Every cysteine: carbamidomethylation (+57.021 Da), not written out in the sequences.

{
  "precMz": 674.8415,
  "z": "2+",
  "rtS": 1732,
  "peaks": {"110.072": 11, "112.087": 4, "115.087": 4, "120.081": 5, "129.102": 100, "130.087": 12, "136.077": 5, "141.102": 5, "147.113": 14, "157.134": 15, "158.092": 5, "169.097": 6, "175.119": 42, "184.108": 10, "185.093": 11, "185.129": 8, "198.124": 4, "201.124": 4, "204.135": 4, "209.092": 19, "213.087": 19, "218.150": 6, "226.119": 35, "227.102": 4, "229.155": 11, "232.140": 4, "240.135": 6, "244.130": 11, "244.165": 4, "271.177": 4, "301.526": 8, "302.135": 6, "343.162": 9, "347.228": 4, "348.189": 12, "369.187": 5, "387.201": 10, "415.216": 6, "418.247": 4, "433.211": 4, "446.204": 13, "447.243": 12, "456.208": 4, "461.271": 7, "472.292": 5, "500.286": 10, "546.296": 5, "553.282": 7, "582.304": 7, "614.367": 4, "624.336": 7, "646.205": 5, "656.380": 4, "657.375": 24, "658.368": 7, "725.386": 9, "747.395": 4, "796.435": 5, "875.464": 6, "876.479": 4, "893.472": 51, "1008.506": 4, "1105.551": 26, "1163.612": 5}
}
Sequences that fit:
#1 DKPDPATYIGSGK (0.99)
Mods: none
Formula: C59H93N15O21
Precursor mass error: +1.0 ppm
Cleavages seen: 10 of 12
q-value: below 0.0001
Protein match: GTPase HflX (hflX, A0ABY6ID03)
Taxon: Streptomyces peucetius
Measured neutral mass: 1347.668 Da
Labelled peaks: [(129.102, "y1-H2O"), (893.472, "y9"), (226.119, "b2-H2O"), (1105.551, "y11"), (147.113, "y1"), (348.189, "y4"), (130.087, "y1-NH3"), (447.243, "y9(2+)"), (244.130, "b2"), (725.386, "y7"), (461.271, "y5"), (624.336, "y6"), (553.282, "y11(2+)"), (875.464, "y9-H2O"), (136.077, "immonium Y"), (546.296, "internal PATYI"), (796.435, "y8"), (433.211, "internal PATY"), (204.135, "y2"), (227.102, "b2-NH3"), (456.208, "b4"), (1008.506, "y10")]

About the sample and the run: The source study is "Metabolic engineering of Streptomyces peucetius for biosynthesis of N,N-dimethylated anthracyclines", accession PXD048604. Sample: Streptomyces peucetius subsp. caesius. The industrial Streptomyces peucetius strain G001 was engineered with aclarubicin and rhodomycin pathway genes and a dnrS deletion to produce N,N-dimethylated anthracyclines. Label-free quantitative proteomics of the engineered strain MAG304, grown in E1 medium and harvested after 2, 3 or 4 days, was used to check whether the P450 DoxA is abundant enough. The proteins had been digested by trypsin. Instrument and fragmentation method: Q Exactive HF, HCD.